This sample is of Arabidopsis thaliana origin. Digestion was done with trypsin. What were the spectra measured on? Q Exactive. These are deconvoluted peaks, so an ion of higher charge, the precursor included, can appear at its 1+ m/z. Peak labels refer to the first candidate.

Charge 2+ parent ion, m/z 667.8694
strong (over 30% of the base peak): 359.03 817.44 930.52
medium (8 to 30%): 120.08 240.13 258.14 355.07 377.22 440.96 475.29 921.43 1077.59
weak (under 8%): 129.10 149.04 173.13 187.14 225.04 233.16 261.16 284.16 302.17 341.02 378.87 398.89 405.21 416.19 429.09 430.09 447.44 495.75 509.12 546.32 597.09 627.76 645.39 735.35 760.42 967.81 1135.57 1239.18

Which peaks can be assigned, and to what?
immonium F	120.08
y1-H2O+	129.10
int(LF-CO)	233.16
b3-H2O+	240.13
b3+	258.14
int(LF)	261.16
a4+	377.22
b4+	405.21
y4+	475.29
y5+	546.32
y6+	645.39
y7+	760.42
y8+	817.44
y9+	930.52
y10+	1077.59

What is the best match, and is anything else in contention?
GSLFLGDVATQVK (99%)

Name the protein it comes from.
Mitochondrial outer membrane protein porin 3 (VDAC3, Q9SMX3), residues 49 to 61; number of other genes with the same peptide: 3.

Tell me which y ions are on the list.
y4, y5, y6, y7, y8, y9 and y10.

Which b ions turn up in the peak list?
b3 and b4.